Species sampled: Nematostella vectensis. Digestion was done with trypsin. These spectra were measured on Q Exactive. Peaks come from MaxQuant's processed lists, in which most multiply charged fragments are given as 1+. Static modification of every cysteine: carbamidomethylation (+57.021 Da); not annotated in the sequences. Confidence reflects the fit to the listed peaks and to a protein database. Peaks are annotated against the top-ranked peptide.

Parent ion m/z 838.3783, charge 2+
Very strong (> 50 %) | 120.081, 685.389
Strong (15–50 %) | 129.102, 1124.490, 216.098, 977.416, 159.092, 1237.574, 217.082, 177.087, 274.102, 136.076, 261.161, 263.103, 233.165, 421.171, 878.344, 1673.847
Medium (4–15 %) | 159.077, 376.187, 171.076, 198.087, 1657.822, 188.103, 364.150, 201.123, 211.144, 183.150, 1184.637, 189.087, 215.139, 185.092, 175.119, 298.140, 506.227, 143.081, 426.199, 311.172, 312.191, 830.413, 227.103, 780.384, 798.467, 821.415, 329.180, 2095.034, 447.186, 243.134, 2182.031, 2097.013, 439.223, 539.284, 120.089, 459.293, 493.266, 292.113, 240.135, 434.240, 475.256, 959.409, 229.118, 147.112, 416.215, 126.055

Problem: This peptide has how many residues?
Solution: The peptide is 14 residues long.

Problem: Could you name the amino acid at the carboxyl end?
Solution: Glycine (G).

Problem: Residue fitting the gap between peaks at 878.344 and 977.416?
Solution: The residue mass of valine (V) is 99.068, which matches the gap of 99.072.

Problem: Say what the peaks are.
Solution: 177.087 y_2 | 292.113 y_3 | 506.227 b_4 | 878.344 b_7 | 977.416 b_8 | 1124.490 b_9 | 1237.574 b_10 | 159.077 y_2-H2O | 274.102 y_3-H2O | 421.171 y_4-H2O | 780.384 y_7-H2O | 227.103 b_2-NH3 | 959.409 b_8-H2O | 364.150 internal FDT | 376.187 internal LFD | 475.256 internal DVFL | 120.081 F immonium

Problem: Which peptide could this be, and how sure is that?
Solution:
- KDFDEQDVFLFDTG, very high, 99%